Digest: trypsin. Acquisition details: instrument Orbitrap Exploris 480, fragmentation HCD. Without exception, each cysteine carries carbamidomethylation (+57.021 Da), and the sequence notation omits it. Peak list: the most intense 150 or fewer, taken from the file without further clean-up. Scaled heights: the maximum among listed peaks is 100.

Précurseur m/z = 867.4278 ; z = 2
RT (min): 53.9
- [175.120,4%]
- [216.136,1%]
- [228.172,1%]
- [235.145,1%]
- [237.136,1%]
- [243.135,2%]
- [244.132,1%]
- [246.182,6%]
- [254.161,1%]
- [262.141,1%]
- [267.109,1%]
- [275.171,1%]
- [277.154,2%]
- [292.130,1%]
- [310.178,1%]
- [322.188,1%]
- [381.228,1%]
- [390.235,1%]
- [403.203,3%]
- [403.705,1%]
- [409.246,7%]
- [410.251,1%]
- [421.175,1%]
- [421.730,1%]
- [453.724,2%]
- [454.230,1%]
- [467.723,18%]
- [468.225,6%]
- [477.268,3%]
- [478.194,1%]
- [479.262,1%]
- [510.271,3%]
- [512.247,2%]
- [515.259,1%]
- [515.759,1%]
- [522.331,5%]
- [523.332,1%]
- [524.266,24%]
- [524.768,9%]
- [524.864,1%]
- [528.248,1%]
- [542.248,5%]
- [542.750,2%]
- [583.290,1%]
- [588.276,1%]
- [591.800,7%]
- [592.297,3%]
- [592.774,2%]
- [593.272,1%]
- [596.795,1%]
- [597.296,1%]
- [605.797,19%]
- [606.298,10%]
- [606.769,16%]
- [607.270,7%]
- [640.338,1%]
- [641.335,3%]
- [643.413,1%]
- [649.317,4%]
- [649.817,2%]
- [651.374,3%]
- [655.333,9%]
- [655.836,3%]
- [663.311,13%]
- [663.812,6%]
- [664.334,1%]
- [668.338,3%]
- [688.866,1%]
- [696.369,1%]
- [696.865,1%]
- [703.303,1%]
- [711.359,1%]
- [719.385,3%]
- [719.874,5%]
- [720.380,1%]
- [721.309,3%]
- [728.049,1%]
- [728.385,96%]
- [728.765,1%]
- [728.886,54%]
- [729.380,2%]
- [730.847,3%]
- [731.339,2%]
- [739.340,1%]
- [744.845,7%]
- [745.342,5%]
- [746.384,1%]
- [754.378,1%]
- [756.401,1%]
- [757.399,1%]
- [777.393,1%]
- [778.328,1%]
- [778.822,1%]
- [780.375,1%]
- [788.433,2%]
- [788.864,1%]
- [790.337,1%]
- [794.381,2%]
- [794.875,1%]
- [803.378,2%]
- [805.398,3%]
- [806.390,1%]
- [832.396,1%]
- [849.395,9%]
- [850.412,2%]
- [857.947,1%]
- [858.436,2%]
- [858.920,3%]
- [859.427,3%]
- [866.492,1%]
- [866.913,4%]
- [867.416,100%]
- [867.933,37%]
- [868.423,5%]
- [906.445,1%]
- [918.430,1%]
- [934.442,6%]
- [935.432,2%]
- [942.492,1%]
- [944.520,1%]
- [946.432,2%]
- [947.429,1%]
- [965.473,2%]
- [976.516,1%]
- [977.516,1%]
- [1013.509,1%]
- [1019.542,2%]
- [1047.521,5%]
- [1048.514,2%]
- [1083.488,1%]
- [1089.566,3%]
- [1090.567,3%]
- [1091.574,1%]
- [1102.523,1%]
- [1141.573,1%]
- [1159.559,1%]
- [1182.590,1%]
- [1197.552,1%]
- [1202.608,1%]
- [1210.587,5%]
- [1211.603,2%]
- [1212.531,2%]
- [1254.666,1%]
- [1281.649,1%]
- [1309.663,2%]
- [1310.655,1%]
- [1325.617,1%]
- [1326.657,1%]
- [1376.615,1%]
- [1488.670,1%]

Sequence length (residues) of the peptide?
Length: 14 residues.

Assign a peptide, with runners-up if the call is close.
YDPREEGVHELYVK (confident)

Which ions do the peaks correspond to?
y2-H2O at 228.172; internal-VH at 237.136; internal-EL at 243.135; y2 at 246.182; internal-PR at 254.161; internal-HE at 267.109; internal-LY at 277.154; y3 at 409.246; y3 13C at 410.251; internal-VHEL at 479.262; internal-PREE at 512.247; y4 at 522.331; y4 13C at 523.332; b9++ at 542.248; b9++ 13C at 542.750; b10++ at 606.769; b10++ 13C at 607.270; y5 at 651.374; b11++ at 663.311; b11++ 13C at 663.812; internal-PREEGV at 668.338; y12-H2O++ at 719.385; y12-NH3++ at 719.874; y12-NH3++ 13C at 720.380; y12++ at 728.385; y12++ 13C at 728.886; b12++ at 744.845; b12++ 13C at 745.342; y6 at 788.433; b6 at 790.337; b13++ at 794.381; precursor-NH3++ at 858.920; precursor-NH3++ 13C at 859.427; a8 at 918.430; y8 at 944.520; b8 at 946.432; b8 13C at 947.429; b9 at 1083.488; y10 at 1202.608; b10 at 1212.531; b11 at 1325.617; b12 at 1488.670

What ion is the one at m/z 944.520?
It is y8 at m/z 944.520: the last 8 residues (GVHELYVK), charge 1+.

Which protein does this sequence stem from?
Filamin-A (A0A8R2R4G3), residues 109 to 122; the same sequence is also encoded elsewhere (other genes: 4).